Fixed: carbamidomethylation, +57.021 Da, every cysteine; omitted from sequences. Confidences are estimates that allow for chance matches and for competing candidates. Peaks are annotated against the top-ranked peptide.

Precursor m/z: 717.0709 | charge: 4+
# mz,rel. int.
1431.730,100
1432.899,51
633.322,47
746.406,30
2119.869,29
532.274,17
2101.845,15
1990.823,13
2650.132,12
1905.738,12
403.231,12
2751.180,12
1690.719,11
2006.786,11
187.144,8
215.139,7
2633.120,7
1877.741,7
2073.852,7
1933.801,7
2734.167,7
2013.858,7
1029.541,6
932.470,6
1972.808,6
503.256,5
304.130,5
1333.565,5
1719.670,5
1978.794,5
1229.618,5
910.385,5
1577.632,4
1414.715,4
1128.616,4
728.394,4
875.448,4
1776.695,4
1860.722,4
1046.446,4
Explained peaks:
* 403.231 = y3
* 532.274 = y4
* 633.322 = y5
* 746.406 = y6
* 875.448 = y7
* 932.470 = y8
* 2013.858 = y17
* 215.139 = b2
* 1333.565 = b11
* 1690.719 = b14
* 1933.801 = b16
* 1990.823 = b17
* 2119.869 = b18
* 728.394 = y6-H2O
* 2633.120 = y22-H2O
* 2734.167 = y23-H2O
* 1972.808 = b17-H2O
* 2101.845 = b18-H2O
* 187.144 = a2
Interpretation: LTDDFFISNELIEDENGELTEVER with a calcium ion in place of two protons (+37.947 Da) (unlocalised)
Posterior probability: 40%
Runners-up: -
Precursor neutral mass: 2864.254 Da

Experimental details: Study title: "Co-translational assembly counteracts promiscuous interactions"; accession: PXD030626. Sample: Saccharomyces cerevisiae. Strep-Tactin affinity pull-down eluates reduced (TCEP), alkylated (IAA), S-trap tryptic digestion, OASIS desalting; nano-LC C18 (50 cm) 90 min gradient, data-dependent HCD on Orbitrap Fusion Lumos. Sample conditions: material: affinity pull-down eluate. The protein sample was treated with trypsin for digestion. Which instrument? Orbitrap Fusion Lumos. Charge deconvolution was applied to those fragments whose charge was readable.